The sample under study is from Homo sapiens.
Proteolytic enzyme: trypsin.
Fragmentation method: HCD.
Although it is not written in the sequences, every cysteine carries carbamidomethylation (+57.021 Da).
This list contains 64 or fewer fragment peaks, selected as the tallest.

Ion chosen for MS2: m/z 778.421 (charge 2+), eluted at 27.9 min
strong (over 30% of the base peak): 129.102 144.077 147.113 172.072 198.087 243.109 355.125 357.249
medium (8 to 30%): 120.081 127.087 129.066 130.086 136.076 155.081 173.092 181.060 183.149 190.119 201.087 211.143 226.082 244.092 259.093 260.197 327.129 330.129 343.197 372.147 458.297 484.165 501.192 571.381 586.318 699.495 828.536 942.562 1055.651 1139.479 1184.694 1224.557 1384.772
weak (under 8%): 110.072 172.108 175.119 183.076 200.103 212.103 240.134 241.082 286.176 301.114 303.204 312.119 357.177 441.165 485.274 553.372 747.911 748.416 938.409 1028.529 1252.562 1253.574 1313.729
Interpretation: [Carbamyl]-QAEELNEKLTPLK (firm)
PTMs: carbamylation on the N-terminus; Elemental formula: C67H114N18O24; Monoisotopic mass: 1554.8253 Da; Source protein: ATP-dependent DNA helicase Q1 (RECQL, P46063)
Peak assignments: y1-H2O (129.102), y1-NH3 (130.086), a1 (144.077), y1 (147.113), b1 (172.072), int AE-CO (173.092), int AE-H2O (183.076), int PL-CO (183.149), int AE (201.087), int PL (211.143), b2-NH3 (226.082), int EE-H2O (241.082), b2 (243.109), int NE (244.092), int EE (259.093), y2 (260.197), int AEE-H2O (312.119), int AEE (330.129), b3-NH3 (355.125), int ELN (357.177), y3 (357.249), b3 (372.147), y4 (458.297), b4-NH3 (484.165), int LNEK (485.274), b4 (501.192), y5-H2O (553.372), y5 (571.381), y8 (942.562), y9 (1055.651), y10 (1184.694), y11 (1313.729), y12 (1384.772)